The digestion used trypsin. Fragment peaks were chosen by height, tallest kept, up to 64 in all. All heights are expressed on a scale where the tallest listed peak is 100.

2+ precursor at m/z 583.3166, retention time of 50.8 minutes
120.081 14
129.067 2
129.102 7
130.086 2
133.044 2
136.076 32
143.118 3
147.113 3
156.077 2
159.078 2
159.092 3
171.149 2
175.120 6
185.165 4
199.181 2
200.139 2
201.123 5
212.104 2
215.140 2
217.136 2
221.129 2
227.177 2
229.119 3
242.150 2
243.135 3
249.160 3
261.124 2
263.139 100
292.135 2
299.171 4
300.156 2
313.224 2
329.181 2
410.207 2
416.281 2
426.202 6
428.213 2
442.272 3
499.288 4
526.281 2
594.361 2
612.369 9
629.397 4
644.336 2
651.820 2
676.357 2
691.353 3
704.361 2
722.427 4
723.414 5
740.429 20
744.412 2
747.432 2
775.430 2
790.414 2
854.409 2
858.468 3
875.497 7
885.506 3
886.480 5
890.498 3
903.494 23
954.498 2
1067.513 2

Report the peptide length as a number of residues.
The peptide is 10 residues long.

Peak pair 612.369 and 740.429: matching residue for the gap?
The spacing of 128.060 matches glutamine (Q), whose residue mass is 128.059.

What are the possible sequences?
1) KALEGLQYPF (99%)

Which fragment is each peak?
263.139 y(2); 136.076 immonium Y; 903.494 b(8); 740.429 b(7); 120.081 immonium F; 612.369 b(6); 875.497 a(8); 426.202 y(3); 499.288 b(5); 299.171 int GLQ; 243.135 int LE; 428.213 int EGLQ; 313.224 b(3); 261.124 int YP; 215.140 int LE-CO; 594.361 b(6)-H2O; 300.156 int LEG; 242.150 int LQ; 200.139 b(2)